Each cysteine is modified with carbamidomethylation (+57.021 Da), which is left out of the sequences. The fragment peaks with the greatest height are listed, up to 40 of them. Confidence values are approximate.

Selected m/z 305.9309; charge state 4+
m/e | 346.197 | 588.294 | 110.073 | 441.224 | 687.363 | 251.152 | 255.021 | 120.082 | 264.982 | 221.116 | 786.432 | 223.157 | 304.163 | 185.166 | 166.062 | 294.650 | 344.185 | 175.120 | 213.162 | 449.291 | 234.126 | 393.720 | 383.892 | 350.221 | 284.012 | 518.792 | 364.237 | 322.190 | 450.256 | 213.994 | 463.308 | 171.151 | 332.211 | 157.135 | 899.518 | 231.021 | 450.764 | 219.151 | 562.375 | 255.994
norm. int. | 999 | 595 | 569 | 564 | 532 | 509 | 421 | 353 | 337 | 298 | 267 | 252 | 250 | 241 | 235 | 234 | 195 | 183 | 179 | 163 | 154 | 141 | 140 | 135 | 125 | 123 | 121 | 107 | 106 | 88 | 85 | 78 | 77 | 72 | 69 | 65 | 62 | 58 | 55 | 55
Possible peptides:
- AIHLVVFHER, probability 0.99
Formula: C57H89N17O13 | Calculated monoisotopic mass: 1219.6826 Da | Error: +9.7 ppm | Matched intensity: 79% | Cleavages seen: 9 of 9
Marked peaks: H immonium = 110.073 | F immonium = 120.082 | a2 = 157.135 | y1 = 175.120 | int LV-CO = 185.166 | int LV = 213.162 | y3 2+ = 221.116 | int IH-CO = 223.157 | int IH = 251.152 | y4 2+ = 294.650 | y2 = 304.163 | b3 = 322.190 | y5 2+ = 344.185 | y8 3+ = 346.197 | int HLV = 350.221 | int IHL = 364.237 | y9 3+ = 383.892 | y6 2+ = 393.720 | y3 = 441.224 | int HLVV = 449.291 | int IHLV = 463.308 | y8 2+ = 518.792 | y4 = 588.294 | y5 = 687.363 | y6 = 786.432 | y7 = 899.518

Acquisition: The analysed material came from Homo sapiens. Ion dissociation was performed by HCD.